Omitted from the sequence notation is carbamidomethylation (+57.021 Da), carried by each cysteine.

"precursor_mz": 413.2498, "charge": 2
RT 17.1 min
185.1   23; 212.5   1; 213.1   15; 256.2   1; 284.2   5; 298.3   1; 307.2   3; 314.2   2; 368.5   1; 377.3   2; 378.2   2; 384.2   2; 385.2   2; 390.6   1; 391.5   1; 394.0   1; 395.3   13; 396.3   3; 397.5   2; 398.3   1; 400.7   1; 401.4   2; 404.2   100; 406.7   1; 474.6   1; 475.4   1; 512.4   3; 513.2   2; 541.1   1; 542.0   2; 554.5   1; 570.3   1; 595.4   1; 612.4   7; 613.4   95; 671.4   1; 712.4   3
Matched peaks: y3 +QTK[Label:13C(6)15N(2)] at 384.2, y4 +Q at 512.4, y5 +T at 613.4, y5^2 at 307.2, y6 +V at 712.4, b2 +LV at 213.1, a2 at 185.1, precursor-H2O^2 at 404.2
Possible sequences:
1. LVTQQTK[Label:13C(6)15N(2)] (firm, 99%)
Modifications: a heavy SILAC label on K7 | Elemental formula: C29[13C]6H64N8[15N]2O12 | Monoisotopic mass: 824.4847 Da | Mass error: +0.4 ppm | Backbone bonds with an ion: 4 of 6 | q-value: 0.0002 | Protein: ATP synthase subunit delta (atpH, A6QIV0) | Residues: 127-133 | Measured neutral mass: 824.485 Da

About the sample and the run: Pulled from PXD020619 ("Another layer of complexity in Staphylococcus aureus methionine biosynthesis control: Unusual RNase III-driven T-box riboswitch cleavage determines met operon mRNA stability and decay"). This sample is of Staphylococcus aureus subsp. aureus str. Newman origin. Glass-bead lysis, TCEP reduction, iodoacetamide alkylation, tryptic in-solution digest, C18 ZipTip desalting; nanoLC (20 cm C18, 180 min acetonitrile gradient) on Orbitrap Elite/Velos Pro, full scan at 60,000 resolution, top-20 CID MS/MS in ion trap. Digestion protease: trypsin. Fragmented using CID. Fragment masses are of low resolution, good to about 0.5 m/z.